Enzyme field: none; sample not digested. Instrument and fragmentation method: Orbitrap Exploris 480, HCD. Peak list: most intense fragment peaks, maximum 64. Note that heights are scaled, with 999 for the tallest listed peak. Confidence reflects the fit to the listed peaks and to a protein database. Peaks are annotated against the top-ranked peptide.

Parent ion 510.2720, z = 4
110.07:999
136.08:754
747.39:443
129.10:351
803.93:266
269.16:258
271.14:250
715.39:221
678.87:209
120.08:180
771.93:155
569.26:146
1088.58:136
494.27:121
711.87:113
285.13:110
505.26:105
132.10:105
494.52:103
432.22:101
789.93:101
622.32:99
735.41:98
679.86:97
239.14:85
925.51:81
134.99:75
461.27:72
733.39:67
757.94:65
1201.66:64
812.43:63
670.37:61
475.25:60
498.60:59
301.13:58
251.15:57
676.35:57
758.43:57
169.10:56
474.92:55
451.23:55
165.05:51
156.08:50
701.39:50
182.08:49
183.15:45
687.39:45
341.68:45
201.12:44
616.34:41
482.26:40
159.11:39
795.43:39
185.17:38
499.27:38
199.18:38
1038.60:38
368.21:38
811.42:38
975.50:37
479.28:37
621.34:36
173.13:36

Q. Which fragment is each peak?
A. 110.07 imm. H | 136.08 imm. Y | 747.39 b13^2 | 803.93 b14^2 | 269.16 y2 | 678.87 y12^2 | 569.26 b4 | 494.27 parent-64^4 | 711.87 b12^2 | 285.13 b4^2 | 505.26 b4-64 | 132.10 y1 | 494.52 parent-64^4+i | 432.22 y3 | 622.32 y11^2 | 735.41 y13^2 | 475.25 b12^3+i | 498.60 b13^3 | 301.13 int(YH) | 251.15 y2-18 | 676.35 b11^2 | 474.92 b12^3 | 451.23 b11^3 | 687.39 y6 | 341.68 b5^2 | 616.34 y5 | 795.43 b6 | 368.21 b3-64

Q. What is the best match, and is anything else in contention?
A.
* RM[Oxidation]QHLIAREAEAAIYHL - 98%

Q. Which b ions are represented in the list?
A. b4, b5, b6, b11, b12, b13 and b14.

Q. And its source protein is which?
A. Pyruvate kinase PKM (PKM, P14618, Homo sapiens), residues 376 to 392.